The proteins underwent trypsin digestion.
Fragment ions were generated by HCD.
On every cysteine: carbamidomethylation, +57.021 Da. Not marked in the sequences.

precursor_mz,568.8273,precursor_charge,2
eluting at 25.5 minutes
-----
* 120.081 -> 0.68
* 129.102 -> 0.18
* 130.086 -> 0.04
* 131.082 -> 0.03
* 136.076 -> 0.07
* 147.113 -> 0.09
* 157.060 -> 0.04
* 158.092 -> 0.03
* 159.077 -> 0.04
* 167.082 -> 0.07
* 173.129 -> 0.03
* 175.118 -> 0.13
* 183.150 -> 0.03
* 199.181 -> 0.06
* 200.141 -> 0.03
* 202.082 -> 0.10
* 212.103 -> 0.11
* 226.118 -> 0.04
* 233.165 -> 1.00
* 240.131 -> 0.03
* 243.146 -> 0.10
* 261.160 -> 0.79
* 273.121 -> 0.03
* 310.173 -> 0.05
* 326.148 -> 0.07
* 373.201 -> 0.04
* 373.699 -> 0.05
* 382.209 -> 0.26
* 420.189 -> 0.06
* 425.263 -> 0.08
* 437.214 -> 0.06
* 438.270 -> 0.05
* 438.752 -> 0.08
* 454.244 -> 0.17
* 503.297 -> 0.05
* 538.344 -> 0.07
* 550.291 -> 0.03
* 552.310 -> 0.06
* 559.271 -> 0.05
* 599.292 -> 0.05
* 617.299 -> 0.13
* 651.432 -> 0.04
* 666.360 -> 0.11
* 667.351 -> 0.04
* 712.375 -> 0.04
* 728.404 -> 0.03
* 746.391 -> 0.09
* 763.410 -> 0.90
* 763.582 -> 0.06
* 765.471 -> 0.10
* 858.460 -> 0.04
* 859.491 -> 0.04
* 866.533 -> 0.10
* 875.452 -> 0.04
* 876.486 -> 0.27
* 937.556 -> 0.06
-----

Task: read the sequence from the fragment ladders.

From precursor m/z 568.8273 and charge 2+, the neutral mass comes to 1135.640 Da.

Take water plus a proton (19.018) as the start and read the y series from the C-terminus:
y1 147.113: +128.095 = K
y2 310.173: +163.060 = Y
y3 438.270: +128.097 = K
y4 552.310: +114.040 = N
y5 666.360: +114.050 = N
y6 763.410: +97.050 = P
y7 876.486: +113.076 = L/I
Going from the last y ion to the whole peptide (MH+): 260.16 = a gap (could be F + L/I, in either order)

That gives {260.16}LPNNKYK; these steps do not settle the rest. Mass does not tell L from I, so L stands for either.

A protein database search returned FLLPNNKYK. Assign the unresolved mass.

260.16: FL, 260.152 by calculation
Whole peptide: calculated 1135.639 Da, measured 1135.640.

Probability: 99%
Peak identities: 120.081 -> imm(F) | 129.102 -> y1-H2O | 130.086 -> y1-NH3 | 136.076 -> imm(Y) | 147.113 -> y1 | 212.103 -> PN internal | 233.165 -> a2 | 243.146 -> b2-H2O | 261.160 -> b2 | 310.173 -> y2 | 326.148 -> PNN internal | 373.699 -> y6-NH3 2+ | 382.209 -> y6 2+ | 438.270 -> y3 | 438.752 -> y7 2+ | 454.244 -> PNNK internal | 552.310 -> y4 | 617.299 -> PNNKY internal | 666.360 -> y5 | 746.391 -> y6-NH3 | 763.410 -> y6 | 876.486 -> y7
Looks chimeric with: SNATNLIHIR (2+, m/z 569.82): 175.118 -> y1 | 202.082 -> b2 | 273.121 -> b3 | 425.263 -> y3 | 538.344 -> y4 | 651.432 -> y5 | 765.471 -> y6 | 937.556 -> y8